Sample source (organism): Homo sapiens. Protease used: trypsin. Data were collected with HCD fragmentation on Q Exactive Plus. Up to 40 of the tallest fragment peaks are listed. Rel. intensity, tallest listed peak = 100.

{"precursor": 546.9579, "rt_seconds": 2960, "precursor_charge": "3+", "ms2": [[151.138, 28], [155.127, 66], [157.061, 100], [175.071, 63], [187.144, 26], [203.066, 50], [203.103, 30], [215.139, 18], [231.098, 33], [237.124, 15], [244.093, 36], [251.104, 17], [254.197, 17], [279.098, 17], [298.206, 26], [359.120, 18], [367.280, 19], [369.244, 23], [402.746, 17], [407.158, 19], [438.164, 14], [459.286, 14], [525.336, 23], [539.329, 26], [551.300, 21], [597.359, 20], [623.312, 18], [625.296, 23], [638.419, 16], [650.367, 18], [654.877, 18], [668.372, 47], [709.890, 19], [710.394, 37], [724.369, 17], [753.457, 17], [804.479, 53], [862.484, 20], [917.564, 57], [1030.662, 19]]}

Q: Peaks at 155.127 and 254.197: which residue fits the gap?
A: The distance between the peaks is 99.070, which fits the residue mass of valine (V), 99.068.

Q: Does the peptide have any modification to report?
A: Yes. Modification list: a heavy SILAC label on K8 and a heavy SILAC label on K14.

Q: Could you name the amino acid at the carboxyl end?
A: K, lysine.

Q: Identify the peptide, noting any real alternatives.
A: SDQDYILK[Label:13C(6)15N(2)]EGDLVK[Label:13C(6)15N(2)]
How sure: 0.99

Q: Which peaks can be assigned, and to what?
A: y_1 155.127, a_2 175.071, y_8 917.564, y_7 804.479, b_2 203.066, y_6 668.372, y_12-NH3++ 710.394, int. DQ 244.093, y_5 539.329, y_10++ 597.359, y_9 1030.662, int. QDY 407.158, y_3 367.280, y_12-H2O++ 709.890, int. DQD 359.120, y_6-H2O 650.367, y_11++ 654.877, int. DY-CO 251.104, int. DY 279.098, y_2 254.197, y_7++ 402.746, y_8++ 459.286

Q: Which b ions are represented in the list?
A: b2.

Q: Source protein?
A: Proliferation-associated protein 2G4 (PA2G4, Q9UQ80), residues 94 to 107.

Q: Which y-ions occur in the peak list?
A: y1, y2, y3, y5, y6, y7, y8, y9, y10 and y11.

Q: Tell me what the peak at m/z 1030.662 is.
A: The peak at m/z 1030.662 is the ion y_9, which here means the last 9 residues (ILKEGDLVK), charge 1+.